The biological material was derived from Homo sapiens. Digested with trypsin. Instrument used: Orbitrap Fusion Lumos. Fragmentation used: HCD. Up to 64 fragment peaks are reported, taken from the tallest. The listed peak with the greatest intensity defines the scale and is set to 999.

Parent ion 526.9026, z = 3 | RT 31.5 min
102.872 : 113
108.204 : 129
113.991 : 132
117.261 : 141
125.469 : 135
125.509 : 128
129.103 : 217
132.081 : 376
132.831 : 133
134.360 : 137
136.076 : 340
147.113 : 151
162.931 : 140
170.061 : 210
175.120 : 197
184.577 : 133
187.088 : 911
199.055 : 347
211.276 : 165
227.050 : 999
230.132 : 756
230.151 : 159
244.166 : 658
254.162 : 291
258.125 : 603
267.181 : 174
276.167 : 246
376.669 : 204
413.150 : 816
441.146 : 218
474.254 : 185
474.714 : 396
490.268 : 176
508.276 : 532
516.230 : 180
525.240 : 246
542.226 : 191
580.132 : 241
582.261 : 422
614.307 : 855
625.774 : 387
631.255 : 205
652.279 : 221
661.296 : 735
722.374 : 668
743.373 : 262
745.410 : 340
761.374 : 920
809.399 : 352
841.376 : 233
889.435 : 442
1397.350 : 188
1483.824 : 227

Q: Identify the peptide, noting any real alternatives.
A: AWASNC(cam)QFSHNTR
Est. probability: 99%

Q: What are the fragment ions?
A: y1 at 175.120; a2 at 230.132; b2 at 258.125; y2 at 276.167; y8-H2O++ at 516.230; y8++ at 525.240; y9++ at 582.261; y5 at 614.307; y10++ at 625.774; b11++ at 652.279; y11++ at 661.296; y6-H2O at 743.373; y6 at 761.374; y7 at 889.435